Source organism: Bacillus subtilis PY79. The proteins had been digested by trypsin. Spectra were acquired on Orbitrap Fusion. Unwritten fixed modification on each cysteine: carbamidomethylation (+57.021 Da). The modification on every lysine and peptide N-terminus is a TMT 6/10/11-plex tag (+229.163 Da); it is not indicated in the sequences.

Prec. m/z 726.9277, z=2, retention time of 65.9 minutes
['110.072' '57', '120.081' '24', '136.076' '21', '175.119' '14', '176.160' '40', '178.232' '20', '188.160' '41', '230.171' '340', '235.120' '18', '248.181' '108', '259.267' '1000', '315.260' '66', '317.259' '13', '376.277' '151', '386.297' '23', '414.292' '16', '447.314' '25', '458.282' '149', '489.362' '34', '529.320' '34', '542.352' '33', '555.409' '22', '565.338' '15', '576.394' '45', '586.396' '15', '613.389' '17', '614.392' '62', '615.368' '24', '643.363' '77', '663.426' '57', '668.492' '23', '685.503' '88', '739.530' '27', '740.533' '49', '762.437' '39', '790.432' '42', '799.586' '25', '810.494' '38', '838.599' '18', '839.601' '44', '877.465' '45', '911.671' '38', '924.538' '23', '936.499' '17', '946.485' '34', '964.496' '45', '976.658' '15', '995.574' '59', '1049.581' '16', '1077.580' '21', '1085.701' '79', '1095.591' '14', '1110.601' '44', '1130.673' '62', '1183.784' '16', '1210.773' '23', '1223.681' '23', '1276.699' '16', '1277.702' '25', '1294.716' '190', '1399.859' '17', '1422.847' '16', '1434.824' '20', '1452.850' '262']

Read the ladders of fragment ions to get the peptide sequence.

At charge 2+, a precursor m/z of 726.9277 gives a neutral mass of 1451.841 Da.

The y ions, taken from the C-terminus, build up from water plus a proton (19.018):
y1 376.277: +357.259 = K(+229.16)
y2 489.362: +113.085 = L/I
y3 576.394: +87.032 = S
y4 663.426: +87.032 = S
y5 810.494: +147.068 = F
y6 924.538: +114.044 = N
y7 995.574: +71.036 = A
y8 1110.601: +115.027 = D
The gap from the last y ion to the whole peptide (MH+) is 342.25, which corresponds to L/I with the terminal +229.16

b ladder as read from the N-terminus, with a proton (1.007) as the base:
b2 458.282: +457.275 = maybe D + L/I, or E + V, or M + P, after taking off the terminal +229.16; order not shown
b3 529.320: +71.038 = A
b4 643.363: +114.043 = N
b5 790.432: +147.069 = F
b6 877.465: +87.033 = S
b7 964.496: +87.031 = S
b8 1077.580: +113.084 = L/I
Taking water and the last b ion from MH+ leaves 357.26 = K(+229.16)

Calculated mass 1451.839 Da; matched peptide LDANFSSLK. Note that the steps do not separate L from I.

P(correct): 99%
Assigned peaks: 120.081 is immonium F | 230.171 is whole tag | 315.260 is a1 | 376.277 is y1 | 458.282 is b2 | 489.362 is y2 | 529.320 is b3 | 576.394 is y3 | 615.368 is a4 | 643.363 is b4 | 663.426 is y4 | 762.437 is a5 | 790.432 is b5 | 810.494 is y5 | 877.465 is b6 | 924.538 is y6 | 936.499 is a7 | 946.485 is b7-18 | 964.496 is b7 | 995.574 is y7 | 1049.581 is a8 | 1077.580 is b8 | 1110.601 is y8 | 1452.850 is p